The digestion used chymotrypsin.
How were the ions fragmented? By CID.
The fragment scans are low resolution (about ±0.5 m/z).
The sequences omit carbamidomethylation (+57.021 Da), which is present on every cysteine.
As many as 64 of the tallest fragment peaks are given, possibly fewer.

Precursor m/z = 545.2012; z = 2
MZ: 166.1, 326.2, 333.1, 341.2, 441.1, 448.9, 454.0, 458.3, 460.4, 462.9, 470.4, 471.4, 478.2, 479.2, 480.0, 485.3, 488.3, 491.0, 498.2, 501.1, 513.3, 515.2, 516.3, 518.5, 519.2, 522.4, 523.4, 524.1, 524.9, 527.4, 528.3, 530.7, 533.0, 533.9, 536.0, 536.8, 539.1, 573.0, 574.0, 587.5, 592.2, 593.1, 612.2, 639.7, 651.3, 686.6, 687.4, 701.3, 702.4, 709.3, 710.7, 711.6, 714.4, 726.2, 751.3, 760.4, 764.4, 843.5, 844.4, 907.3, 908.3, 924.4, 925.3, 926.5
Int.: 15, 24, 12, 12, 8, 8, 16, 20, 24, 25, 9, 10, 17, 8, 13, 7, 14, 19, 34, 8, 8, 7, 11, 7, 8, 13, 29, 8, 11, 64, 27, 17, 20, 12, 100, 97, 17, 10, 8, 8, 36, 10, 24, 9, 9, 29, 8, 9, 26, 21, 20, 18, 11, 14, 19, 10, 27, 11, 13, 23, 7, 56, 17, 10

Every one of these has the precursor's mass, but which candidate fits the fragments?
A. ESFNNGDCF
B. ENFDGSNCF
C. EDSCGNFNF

Choice A, ESFNNGDCF. Ion matches (b and y): 10 for A, 5 for B and 2 for C.

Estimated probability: 99%
Labelled peaks:
166.1	y1
326.2	y2
441.1	y3
478.2	b4
498.2	y4
536.0	parent-H2O++
592.2	b5
593.1	b5 isotope
612.2	y5
726.2	y6
764.4	b7
907.3	b8-NH3
908.3	b8-NH3 isotope
924.4	b8
925.3	b8 isotope